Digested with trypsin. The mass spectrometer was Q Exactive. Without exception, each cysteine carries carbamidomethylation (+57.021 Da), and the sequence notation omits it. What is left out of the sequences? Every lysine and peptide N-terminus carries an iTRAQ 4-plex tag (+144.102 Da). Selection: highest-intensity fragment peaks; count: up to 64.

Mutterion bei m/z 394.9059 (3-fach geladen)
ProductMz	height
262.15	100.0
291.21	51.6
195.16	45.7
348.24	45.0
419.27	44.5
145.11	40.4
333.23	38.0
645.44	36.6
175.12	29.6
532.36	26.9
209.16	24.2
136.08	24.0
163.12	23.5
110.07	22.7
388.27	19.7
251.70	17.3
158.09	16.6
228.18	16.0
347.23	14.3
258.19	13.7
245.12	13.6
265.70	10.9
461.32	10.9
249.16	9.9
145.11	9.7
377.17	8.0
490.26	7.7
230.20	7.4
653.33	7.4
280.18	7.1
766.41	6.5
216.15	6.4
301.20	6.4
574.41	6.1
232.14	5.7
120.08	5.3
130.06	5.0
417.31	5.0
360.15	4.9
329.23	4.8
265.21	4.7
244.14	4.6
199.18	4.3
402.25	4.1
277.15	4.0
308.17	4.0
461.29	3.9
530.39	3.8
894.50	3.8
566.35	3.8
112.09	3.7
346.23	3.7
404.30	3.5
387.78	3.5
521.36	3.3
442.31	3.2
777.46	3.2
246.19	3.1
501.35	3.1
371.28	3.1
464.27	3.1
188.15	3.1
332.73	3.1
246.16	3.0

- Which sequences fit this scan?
  KLYIDSR
Match probability: 99%
Competing matches: none

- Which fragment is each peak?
  112.09 -> immonium R-17, 136.08 -> immonium Y, 145.11 -> whole tag, 158.09 -> y1-17, 175.12 -> y1, 209.16 -> b1^2+, 244.14 -> y2-18, 245.12 -> y2-17, 262.15 -> y2, 265.70 -> b2^2+, 347.23 -> b3^2+, 360.15 -> y3-17, 377.17 -> y3, 417.31 -> b1, 461.29 -> b5^2+, 490.26 -> y4, 530.39 -> b2, 653.33 -> y5, 766.41 -> y6

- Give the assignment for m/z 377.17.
  The ion at m/z 377.17 is y3, corresponding to the last 3 residues (DSR), charge 1+.